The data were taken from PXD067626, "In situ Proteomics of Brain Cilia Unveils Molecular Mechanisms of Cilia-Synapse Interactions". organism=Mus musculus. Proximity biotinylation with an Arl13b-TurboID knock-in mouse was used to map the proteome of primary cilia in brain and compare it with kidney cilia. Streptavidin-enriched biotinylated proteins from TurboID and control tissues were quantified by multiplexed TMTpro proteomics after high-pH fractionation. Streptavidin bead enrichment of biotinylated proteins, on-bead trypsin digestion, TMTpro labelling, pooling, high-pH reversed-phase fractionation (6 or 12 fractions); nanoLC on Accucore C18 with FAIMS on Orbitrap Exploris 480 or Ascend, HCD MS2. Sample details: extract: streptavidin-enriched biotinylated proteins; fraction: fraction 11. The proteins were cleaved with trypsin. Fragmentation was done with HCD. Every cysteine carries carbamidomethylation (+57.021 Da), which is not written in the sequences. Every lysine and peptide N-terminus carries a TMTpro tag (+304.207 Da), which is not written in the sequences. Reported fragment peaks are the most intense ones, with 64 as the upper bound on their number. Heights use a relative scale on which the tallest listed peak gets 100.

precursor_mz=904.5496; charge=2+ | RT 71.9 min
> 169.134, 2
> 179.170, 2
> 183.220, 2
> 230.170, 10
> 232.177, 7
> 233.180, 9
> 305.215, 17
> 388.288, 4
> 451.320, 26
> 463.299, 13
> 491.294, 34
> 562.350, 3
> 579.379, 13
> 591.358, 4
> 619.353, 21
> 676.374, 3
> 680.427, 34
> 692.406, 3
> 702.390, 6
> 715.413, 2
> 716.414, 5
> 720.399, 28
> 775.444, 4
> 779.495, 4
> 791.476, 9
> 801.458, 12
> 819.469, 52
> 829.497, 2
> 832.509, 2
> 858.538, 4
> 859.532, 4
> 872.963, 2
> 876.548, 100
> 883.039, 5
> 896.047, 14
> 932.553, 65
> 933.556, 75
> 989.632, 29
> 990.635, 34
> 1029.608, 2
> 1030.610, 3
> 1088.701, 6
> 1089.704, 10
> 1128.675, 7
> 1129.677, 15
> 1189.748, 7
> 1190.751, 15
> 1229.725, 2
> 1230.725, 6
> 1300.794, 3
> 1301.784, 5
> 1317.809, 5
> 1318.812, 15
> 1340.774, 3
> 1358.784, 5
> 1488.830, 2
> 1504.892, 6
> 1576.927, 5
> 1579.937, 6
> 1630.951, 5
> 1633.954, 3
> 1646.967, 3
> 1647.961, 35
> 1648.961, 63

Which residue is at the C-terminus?
K (lysine).

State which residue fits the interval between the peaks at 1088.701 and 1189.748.
The spacing comes out at 101.047. That corresponds to threonine (T), residue mass 101.048.

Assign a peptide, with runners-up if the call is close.
WQTVLPVTQK 0.99

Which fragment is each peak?
305.22 cleaved tag; 451.32 y1+; 463.30 a1+; 491.29 b1+; 562.35 y2-NH3+; 579.38 y2+; 591.36 a2+; 619.35 b2+; 680.43 y3+; 692.41 a3+; 702.39 b3-H2O+; 720.40 b3+; 779.50 y4+; 791.48 a4+; 801.46 b4-H2O+; 819.47 b4+; 858.54 y5-H2O+; 876.55 y5+; 932.55 b5+; 933.56 b5+ 13C; 989.63 y6+; 990.64 y6+ 13C; 1029.61 b6+; 1088.70 y7+; 1128.68 b7+; 1189.75 y8+; 1229.73 b8+; 1317.81 y9+

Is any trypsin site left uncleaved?
There are none.

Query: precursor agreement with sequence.
m/z (calc) = 904.5499; error = -0.4 ppm.

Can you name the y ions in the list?
y1, y2, y3, y4, y5, y6, y7, y8 and y9.